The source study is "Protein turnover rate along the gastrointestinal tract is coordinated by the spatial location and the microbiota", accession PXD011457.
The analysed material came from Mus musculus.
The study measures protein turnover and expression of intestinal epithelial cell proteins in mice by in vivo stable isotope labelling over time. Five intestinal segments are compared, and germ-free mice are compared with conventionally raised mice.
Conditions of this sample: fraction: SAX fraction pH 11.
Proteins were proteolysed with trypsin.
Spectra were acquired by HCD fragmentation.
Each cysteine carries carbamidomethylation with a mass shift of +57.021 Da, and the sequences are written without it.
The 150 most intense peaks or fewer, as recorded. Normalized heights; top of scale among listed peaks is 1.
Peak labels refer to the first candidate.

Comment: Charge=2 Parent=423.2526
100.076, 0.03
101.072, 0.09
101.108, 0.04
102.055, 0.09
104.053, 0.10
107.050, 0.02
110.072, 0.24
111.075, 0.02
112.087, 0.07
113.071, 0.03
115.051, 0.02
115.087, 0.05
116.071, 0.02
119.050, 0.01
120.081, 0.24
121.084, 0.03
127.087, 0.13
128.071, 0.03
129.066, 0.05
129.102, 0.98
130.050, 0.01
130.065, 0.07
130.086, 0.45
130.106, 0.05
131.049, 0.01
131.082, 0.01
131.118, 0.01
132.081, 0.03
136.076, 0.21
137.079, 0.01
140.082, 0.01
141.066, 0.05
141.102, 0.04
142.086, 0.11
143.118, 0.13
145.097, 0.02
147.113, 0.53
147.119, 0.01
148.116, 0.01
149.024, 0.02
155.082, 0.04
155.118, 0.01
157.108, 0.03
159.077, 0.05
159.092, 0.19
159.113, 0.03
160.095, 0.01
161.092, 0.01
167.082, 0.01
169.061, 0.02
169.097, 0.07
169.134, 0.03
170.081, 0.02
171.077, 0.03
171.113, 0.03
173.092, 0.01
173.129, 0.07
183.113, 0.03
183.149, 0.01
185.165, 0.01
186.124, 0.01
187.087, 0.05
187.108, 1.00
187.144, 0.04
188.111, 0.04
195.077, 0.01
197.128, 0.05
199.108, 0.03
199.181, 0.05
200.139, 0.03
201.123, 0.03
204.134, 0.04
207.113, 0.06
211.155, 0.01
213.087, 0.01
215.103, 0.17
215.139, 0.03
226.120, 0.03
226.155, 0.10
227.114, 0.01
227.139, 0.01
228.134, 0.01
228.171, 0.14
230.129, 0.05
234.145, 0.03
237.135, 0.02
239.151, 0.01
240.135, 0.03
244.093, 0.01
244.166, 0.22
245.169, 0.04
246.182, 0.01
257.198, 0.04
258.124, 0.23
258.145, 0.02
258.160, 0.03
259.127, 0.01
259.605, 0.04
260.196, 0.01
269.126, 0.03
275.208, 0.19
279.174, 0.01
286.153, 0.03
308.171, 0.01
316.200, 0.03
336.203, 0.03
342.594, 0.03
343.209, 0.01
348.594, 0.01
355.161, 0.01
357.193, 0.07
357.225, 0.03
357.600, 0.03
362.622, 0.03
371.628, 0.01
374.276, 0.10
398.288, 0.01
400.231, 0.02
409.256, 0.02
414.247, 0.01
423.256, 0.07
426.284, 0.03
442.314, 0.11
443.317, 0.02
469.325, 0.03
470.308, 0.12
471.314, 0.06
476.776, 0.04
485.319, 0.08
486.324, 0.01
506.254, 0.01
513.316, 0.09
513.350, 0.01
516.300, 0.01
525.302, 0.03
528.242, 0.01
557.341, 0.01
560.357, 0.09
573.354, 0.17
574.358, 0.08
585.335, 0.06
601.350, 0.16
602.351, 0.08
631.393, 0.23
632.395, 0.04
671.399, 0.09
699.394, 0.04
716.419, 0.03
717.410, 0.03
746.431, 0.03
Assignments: 147.113: y1 | 746.431: y6 | 187.108: b2 | 343.209: b3 | 400.231: b4 | 513.316: b5 | 699.394: b6 | 129.102: y1-H2O | 130.086: y1-NH3 | 169.097: b2-H2O | 159.113: a2 | 485.319: a5 | 671.399: a6 | 414.247: precursor-H2O(2+) | 423.256: precursor(2+) | 357.193: internal GLW | 101.108: immonium K | 112.087: immonium R-NH3 | 159.092: immonium W | 148.116: y1+i | 160.095: immonium W+i | 188.111: b2+i | 486.324: a5+i
Putative peptide: VSRGLWK (confidence 95%)
Modified residues: none
Formula: C39H64N12O9
Calculated mass: 844.4919 Da
Matched intensity: 39%
Cleavages seen: 6 of 6
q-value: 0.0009
Protein's organism: Mus musculus
Neutral mass: 844.491 Da
Stretches of unproven order: none